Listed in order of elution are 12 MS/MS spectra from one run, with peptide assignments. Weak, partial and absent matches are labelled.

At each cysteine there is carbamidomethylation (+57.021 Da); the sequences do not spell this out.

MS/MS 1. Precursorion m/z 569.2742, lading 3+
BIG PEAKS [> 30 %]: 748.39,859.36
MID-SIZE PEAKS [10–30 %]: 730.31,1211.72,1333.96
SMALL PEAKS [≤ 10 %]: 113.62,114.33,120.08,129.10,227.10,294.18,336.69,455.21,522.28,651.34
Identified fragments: 294.18 -> y2+ +FK; 651.34 -> y5+ +EVE; 748.39 -> y6+ +P; 730.31 -> b6+; 859.36 -> b7+ +E; 129.10 -> y1-H2O+; 227.10 -> internal PE; 455.21 -> internal EEVP; 120.08 -> imm. F
Proposed sequence: NSVHYEEVPEVEFK, strong, 90%
Elemental formula: C77H112N18O26
Calculated monoisotopic mass: 1704.7995 Da
Bond coverage: 5 of 13
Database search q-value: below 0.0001

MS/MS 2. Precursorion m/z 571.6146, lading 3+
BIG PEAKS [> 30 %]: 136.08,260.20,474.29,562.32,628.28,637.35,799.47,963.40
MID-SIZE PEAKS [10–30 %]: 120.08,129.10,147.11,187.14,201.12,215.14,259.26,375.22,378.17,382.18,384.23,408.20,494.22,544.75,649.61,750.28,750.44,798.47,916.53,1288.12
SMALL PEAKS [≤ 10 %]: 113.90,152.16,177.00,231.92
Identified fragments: 147.11 -> y1+ +K; 260.20 -> y2+ +I; 375.22 -> y3+ +D; 474.29 -> y4+ +V; 637.35 -> y5+ +Y; 750.44 -> y6+ +L; 408.20 -> b4+; 628.28 -> b6+ +YG; 963.40 -> b9+ +YGD; 129.10 -> y1-H2O+; 378.17 -> internal YVD; 136.08 -> imm. Y
Proposed sequence: NVHGYGYGDLYVDIK, very strong, 99%
Elemental formula: C79H113N19O24
Calculated monoisotopic mass: 1711.8206 Da
Bond coverage: 8 of 14
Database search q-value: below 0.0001
Protein match: Chaperone protein DnaJ (dnaJ, P45555)

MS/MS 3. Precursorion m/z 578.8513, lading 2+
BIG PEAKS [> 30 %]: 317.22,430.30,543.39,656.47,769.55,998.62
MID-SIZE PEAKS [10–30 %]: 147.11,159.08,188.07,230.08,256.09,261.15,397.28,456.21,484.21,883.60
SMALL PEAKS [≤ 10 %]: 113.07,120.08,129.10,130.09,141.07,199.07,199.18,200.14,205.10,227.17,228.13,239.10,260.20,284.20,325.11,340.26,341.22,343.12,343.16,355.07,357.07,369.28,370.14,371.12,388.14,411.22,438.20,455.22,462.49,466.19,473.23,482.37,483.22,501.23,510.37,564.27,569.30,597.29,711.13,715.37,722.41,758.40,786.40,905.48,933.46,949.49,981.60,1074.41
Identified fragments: 147.11 -> y1+ +K; 260.20 -> y2+ +I; 317.22 -> y3+ +G; 430.30 -> y4+ +L; 543.39 -> y5+ +L; 656.47 -> y6+ +I; 769.55 -> y7+ +L; 883.60 -> y8+ +N; 998.62 -> y9+ +D; 159.08 -> b2+ +GT; 388.14 -> b4+ +DN; 501.23 -> b5+ +L; 129.10 -> y1-H2O+; 130.09 -> y1-NH3+; 981.60 -> y9-NH3+; 141.07 -> b2-H2O+; 256.09 -> b3-H2O+; 370.14 -> b4-H2O+; 371.12 -> b4-NH3+; 483.22 -> b5-H2O+; 484.21 -> b5-NH3+; 597.29 -> b6-NH3+; 473.23 -> a5+; 199.18 -> internal LI-CO; 200.14 -> internal NL-CO; 227.17 -> internal LI; 228.13 -> internal NL; 230.08 -> internal DN; 284.20 -> internal LLG; 340.26 -> internal LIL; 341.22 -> internal NLI; 343.16 -> internal DNL; 397.28 -> internal ILLG
Proposed sequence: GTDNLILLGIK, very strong, 99%
Elemental formula: C52H93N13O16
Calculated monoisotopic mass: 1155.6863 Da
Bond coverage: 9 of 10
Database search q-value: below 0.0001
Protein match: Bifunctional protein PyrR (pyrR, P65943)

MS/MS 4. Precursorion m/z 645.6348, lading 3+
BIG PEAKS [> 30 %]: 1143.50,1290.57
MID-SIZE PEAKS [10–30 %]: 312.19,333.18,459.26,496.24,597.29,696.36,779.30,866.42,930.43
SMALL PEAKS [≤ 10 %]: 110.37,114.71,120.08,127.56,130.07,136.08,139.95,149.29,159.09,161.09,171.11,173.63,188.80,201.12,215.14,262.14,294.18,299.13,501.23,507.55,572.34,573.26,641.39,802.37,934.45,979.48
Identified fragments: 262.14 -> y2+ +DK; 333.18 -> y3+ +A; 496.24 -> y4+ +Y; 597.29 -> y5+ +T; 696.36 -> y6+ +V; 930.43 -> y8+ +SM[+15.9949]; 779.30 -> b6+; 866.42 -> y8-CH4SO+; 120.08 -> imm. F; 136.08 -> imm. Y
Proposed sequence: INDCFELLSM[+15.9949]VTYADK, strong, 90%
Elemental formula: C84H131N19O29S2
Calculated monoisotopic mass: 1933.8802 Da
Bond coverage: 7 of 15
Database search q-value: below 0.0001

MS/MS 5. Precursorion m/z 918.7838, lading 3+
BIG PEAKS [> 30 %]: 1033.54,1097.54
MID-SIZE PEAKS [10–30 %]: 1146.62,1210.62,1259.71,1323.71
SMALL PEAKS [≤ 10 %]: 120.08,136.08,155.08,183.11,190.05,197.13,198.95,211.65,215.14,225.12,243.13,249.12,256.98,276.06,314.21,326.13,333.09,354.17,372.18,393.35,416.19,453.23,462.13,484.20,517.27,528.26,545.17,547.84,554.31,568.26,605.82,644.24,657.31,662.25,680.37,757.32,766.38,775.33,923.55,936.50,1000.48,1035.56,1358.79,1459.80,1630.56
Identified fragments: 554.31 -> y4+; 1000.48 -> y8+; 1097.54 -> y9+ +P; 1210.62 -> y10+ +I; 605.82 -> y10++; 1323.71 -> y11+ +I; 243.13 -> b2+ +EI; 372.18 -> b3+ +E; 657.31 -> b6+ +VDA; 766.38 -> y6-CH4SO+; 1033.54 -> y9-CH4SO+; 1146.62 -> y10-CH4SO+; 1259.71 -> y11-CH4SO+; 225.12 -> b2-H2O+; 354.17 -> b3-H2O+; 453.23 -> b4-H2O+; 568.26 -> b5-H2O+; 215.14 -> a2+; 155.08 -> internal PG; 276.06 -> internal CD; 314.21 -> internal TVI; 333.09 -> internal CDG; 462.13 -> internal CDGE
Proposed sequence: EIEVDAICDGETVIIPGIM[+15.9949]EHIER, strong, 90%
Elemental formula: C117H192N30O42S2
Calculated monoisotopic mass: 2753.3252 Da
Bond coverage: 8 of 23
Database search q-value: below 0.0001
Protein match: Carbamoyl phosphate synthase large chain (carB, P63739)

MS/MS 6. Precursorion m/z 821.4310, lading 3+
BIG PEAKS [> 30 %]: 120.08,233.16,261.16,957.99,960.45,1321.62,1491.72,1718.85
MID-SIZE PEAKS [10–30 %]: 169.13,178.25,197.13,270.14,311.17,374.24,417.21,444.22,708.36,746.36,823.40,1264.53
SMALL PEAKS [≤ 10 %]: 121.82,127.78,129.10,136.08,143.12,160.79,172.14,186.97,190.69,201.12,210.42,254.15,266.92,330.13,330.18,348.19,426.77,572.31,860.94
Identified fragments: 374.24 -> y3+ +NLK; 708.36 -> y6+ +NGY; 823.40 -> y7+ +D; 960.45 -> y8+ +H; 1321.62 -> y11+ +DFV; 1491.72 -> y13+ +GL; 746.36 -> y13++; 1718.85 -> y16+ +GGL; 957.99 -> y18++ +PV; 261.16 -> b2+ +FL; 348.19 -> b3+ +S; 129.10 -> y1-H2O+; 330.18 -> b3-H2O+; 417.21 -> b4-H2O+; 233.16 -> a2+; 169.13 -> internal PV-CO; 197.13 -> internal PV; 201.12 -> internal LS; 254.15 -> internal PVG; 311.17 -> internal PVGG; 120.08 -> imm. F; 136.08 -> imm. Y
Proposed sequence: FLSSLPVGGLGLDFVHDNGYNLK, weak, 45%; FLSSLPVGGIGLDFVHDNGYNLK, weak, 45%

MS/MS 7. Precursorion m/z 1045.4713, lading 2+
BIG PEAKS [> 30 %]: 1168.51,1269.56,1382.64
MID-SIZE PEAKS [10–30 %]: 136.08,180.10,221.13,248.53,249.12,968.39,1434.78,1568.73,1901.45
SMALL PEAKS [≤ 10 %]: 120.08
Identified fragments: 968.39 -> y8+; 1168.51 -> y10+ +SL; 1269.56 -> y11+ +T; 1382.64 -> y12+ +L; 1568.73 -> y13+ +W; 249.12 -> b2+ +TF; 221.13 -> a2+; 120.08 -> imm. F
Proposed sequence: TFASDWLTSLNMSSENMR, strong, 90%
Elemental formula: C88H136N24O31S2
Calculated monoisotopic mass: 2088.9245 Da
Bond coverage: 6 of 17
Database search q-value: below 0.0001
Protein match: Glycine--tRNA ligase (glyQS, P67034)

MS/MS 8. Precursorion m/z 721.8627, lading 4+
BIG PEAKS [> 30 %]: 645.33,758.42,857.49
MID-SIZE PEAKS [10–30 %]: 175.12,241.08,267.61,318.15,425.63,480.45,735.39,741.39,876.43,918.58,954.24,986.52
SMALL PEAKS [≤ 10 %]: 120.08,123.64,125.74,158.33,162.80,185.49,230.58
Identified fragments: 175.12 -> y1+ +R; 645.33 -> y5+; 758.42 -> y6+ +L; 857.49 -> y7+ +V; 986.52 -> y8+ +E; 318.15 -> b3+ +IGM[+15.9949]; 741.39 -> y6-NH3+; 876.43 -> b16-H2O++
Proposed sequence: IGM[+15.9949]ISEIVHLEETATEEEVLNELNR, strong, 90%
Elemental formula: C122H202N32O46S
Calculated monoisotopic mass: 2883.4172 Da
Bond coverage: 6 of 24
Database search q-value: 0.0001
Protein match: Bifunctional protein FolD (folD, Q99V34)

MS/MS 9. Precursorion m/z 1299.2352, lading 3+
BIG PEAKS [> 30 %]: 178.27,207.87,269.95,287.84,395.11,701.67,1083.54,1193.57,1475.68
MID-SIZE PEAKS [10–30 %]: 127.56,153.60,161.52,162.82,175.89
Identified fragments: 1083.54 -> y9+; 1475.68 -> y12+ +YND
Proposed sequence: GLEDMYGVTCTLEYNDDYPALYNDPEFTEYVAK, weak, 60%; anything else, weak, 40%

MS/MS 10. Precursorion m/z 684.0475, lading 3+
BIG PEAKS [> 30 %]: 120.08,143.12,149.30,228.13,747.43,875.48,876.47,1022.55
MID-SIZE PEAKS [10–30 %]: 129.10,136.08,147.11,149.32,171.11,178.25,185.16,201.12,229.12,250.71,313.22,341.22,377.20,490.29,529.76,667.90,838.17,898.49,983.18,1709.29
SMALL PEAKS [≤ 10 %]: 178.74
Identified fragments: 147.11 -> y1+ +K; 377.20 -> y3+ +TE; 490.29 -> y4+ +L; 747.43 -> y7+ +GSI; 875.48 -> y9+ +GA; 1022.55 -> y10+ +F; 171.11 -> b2+ +GL; 228.13 -> b3+ +G; 341.22 -> b4+ +I; 129.10 -> y1-H2O+; 143.12 -> a2+; 313.22 -> a4+; 201.12 -> internal SI; 120.08 -> imm. F
Proposed sequence: GLGIINVM[+15.9949]TLFGAGSILTEK, strong, 90%
Elemental formula: C92H156N22O28S
Calculated monoisotopic mass: 2049.1180 Da
Bond coverage: 9 of 19
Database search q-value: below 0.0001
Protein match: HPr kinase/phosphorylase (hprK, P60700)

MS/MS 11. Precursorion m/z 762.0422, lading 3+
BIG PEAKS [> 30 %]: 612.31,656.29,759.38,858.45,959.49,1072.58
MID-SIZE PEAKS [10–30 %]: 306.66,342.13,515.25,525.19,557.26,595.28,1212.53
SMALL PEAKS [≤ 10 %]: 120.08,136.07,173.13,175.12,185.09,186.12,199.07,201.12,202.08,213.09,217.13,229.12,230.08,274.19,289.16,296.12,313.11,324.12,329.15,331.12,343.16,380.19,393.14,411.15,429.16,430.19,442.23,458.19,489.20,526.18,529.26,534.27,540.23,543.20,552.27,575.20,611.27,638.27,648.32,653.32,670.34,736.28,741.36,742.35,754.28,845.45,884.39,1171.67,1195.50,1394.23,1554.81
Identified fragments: 175.12 -> y1+ +R; 289.16 -> y2+ +N; 515.25 -> y4+ +PE; 612.31 -> y5+ +P; 306.66 -> y5++; 759.38 -> y6+ +F; 380.19 -> y6++; 858.45 -> y7+ +V; 959.49 -> y8+ +T; 1072.58 -> y9+ +L; 213.09 -> b2+ +[-17.0265]-QT; 342.13 -> b3+ +E; 429.16 -> b4+ +S; 543.20 -> b5+ +N; 656.29 -> b6+ +I; 884.39 -> b8+ +DI; 1212.53 -> b11+ +DNV; 595.28 -> y5-NH3+; 741.36 -> y6-H2O+; 742.35 -> y6-NH3+; 324.12 -> b3-H2O+; 411.15 -> b4-H2O+; 525.19 -> b5-H2O+; 638.27 -> b6-H2O+; 754.28 -> b7-NH3+; 1195.50 -> b11-NH3+; 185.09 -> a2+; 173.13 -> internal TV-CO; 201.12 -> internal TV; 202.08 -> internal SN; 229.12 -> internal ID; 230.08 -> internal DN; 329.15 -> internal DNV; 343.16 -> internal NID; 430.19 -> internal SNID; 442.23 -> internal IDNV; 458.19 -> internal DIDN; 120.08 -> imm. F
Proposed sequence: [-17.0265]-QTESNIDIDNVLTVFPPENR, very strong, 99%
Elemental formula: C99H154N26O36
Calculated monoisotopic mass: 2283.1019 Da
Bond coverage: 14 of 19
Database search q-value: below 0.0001
Protein match: Global transcriptional regulator CodY (codY, P63843)

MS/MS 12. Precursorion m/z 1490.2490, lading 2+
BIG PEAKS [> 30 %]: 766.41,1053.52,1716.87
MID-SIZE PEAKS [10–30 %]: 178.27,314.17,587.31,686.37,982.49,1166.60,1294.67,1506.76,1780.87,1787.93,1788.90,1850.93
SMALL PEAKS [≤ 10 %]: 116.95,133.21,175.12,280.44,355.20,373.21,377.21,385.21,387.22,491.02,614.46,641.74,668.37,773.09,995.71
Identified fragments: 175.12 -> y1+ +R; 377.21 -> y3+ +TT; 766.41 -> y6+ +FLE; 982.49 -> y8+ +TD; 1053.52 -> y9+ +A; 1166.60 -> y10+ +I; 1294.67 -> y11+ +Q; 1780.87 -> y15+; 373.21 -> b4+; 686.37 -> b7+ +IEA; 1716.87 -> y15-CH4SO+; 355.20 -> b4-H2O+; 314.17 -> internal AIE; 385.21 -> internal AIEA; 387.22 -> internal TTAI
Proposed sequence: VTTAIEAIVDDAPIM[+15.9949]EQIATDFLETTR, strong, 90%
Elemental formula: C129H211N31O47S
Calculated monoisotopic mass: 2978.4794 Da
Bond coverage: 10 of 26
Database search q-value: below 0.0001
Protein match: Glutamine--fructose-6-phosphate aminotransferase [isomerizing] (glmS, P64227)

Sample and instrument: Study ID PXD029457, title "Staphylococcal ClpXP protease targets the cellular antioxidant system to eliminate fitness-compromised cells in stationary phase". The origin of the sample is Staphylococcus aureus. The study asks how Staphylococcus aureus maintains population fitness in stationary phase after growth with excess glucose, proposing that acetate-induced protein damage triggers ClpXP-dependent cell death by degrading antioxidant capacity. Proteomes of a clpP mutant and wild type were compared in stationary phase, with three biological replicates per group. Digestion of the proteins employed trypsin. Source instrument: Orbitrap Fusion Lumos.